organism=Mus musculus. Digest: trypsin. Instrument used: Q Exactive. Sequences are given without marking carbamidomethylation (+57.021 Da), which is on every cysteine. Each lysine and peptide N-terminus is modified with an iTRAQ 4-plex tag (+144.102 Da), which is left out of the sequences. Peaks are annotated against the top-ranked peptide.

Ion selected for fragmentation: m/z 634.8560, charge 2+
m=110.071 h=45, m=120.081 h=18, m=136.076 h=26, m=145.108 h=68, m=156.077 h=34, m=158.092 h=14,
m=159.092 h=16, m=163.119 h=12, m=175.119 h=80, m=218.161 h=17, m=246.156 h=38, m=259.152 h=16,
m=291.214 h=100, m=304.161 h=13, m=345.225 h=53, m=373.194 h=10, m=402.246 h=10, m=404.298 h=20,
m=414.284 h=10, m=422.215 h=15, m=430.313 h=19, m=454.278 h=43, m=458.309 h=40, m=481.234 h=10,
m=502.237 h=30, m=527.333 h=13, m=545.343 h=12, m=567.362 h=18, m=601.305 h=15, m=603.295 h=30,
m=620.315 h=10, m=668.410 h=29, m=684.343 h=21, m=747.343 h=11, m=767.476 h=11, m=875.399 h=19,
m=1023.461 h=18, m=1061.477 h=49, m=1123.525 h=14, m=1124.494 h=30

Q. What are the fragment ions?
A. 136.076 Imm-Y, 145.108 intact tag, 259.152 b1, 291.214 y1, 373.194 b2, 454.278 y2, 502.237 b3, 567.362 y3, 601.305 b4, 668.410 y4, 684.343 b5-H2O, 767.476 y5

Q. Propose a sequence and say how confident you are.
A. NNEVTLYK
Probability: 0.99

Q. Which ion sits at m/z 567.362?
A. The peak at m/z 567.362 belongs to y3, i.e. the last 3 residues (LYK), charge 1+.

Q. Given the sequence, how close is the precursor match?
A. Referenced to the computed m/z of 634.8581, the error is -3.3 ppm.

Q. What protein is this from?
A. Flavin-containing monooxygenase 3 (Fmo3, P97501), residues 347 to 354 (shared; other genes: 1).